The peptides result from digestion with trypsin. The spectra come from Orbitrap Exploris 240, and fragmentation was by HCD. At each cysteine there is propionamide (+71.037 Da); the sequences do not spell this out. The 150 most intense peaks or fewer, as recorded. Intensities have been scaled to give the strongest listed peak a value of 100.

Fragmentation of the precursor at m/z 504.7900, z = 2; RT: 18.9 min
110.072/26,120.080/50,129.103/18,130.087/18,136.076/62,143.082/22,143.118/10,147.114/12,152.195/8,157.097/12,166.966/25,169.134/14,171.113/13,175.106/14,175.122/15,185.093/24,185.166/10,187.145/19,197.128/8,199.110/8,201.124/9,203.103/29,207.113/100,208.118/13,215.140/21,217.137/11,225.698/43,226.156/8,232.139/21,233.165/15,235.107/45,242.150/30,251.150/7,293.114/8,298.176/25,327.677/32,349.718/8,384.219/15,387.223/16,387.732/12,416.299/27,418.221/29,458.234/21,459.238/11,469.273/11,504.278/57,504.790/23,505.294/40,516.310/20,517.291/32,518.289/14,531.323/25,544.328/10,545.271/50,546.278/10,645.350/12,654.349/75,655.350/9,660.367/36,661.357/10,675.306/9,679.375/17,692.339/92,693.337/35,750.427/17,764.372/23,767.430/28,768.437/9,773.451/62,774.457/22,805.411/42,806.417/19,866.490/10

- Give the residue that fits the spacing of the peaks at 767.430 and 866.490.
  The residue mass of valine (V) is 99.068, which matches the gap of 99.060.

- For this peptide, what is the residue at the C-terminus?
  Arginine, written R.

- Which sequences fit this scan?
  - AAVLHVWGR - 99%

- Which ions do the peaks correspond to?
  y5 (654.349); y5++ (327.677); y4 (517.291); b3 (242.150); y3 (418.221); y6 (767.430); immonium H (110.072); parent++ (504.790); b2 (143.082); y2 (232.139); y1 (175.122); y6++ (384.219); y4 iso1 (518.289); y8++ (469.273); y7 (866.490); y5 iso1 (655.350); y6 iso1 (768.437)

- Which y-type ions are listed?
  y1, y2, y3, y4, y5, y6, y7 and y8.